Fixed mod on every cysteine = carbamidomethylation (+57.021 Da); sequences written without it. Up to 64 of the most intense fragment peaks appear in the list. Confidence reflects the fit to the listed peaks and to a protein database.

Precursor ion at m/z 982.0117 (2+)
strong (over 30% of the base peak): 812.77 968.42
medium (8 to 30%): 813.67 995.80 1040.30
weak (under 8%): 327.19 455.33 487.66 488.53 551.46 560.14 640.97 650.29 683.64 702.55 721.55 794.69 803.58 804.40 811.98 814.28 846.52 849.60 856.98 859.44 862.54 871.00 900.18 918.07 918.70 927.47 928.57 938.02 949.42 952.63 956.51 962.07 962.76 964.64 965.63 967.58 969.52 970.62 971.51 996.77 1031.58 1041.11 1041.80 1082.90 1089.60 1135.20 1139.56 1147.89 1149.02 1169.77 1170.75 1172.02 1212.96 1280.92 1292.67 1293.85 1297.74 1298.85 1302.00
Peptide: not identified
Precursor neutral mass: 1962.009 Da

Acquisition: Sample from Mus musculus. Recorded for this sample: strain: 4T1; material: extracellular vesicles; treatment: vehicle (cremophor); time: 72 h; medium: EV-depleted medium with 5% FBS. The measurements were made on LTQ Orbitrap Elite. Fragment m/z values are accurate only to about 0.5.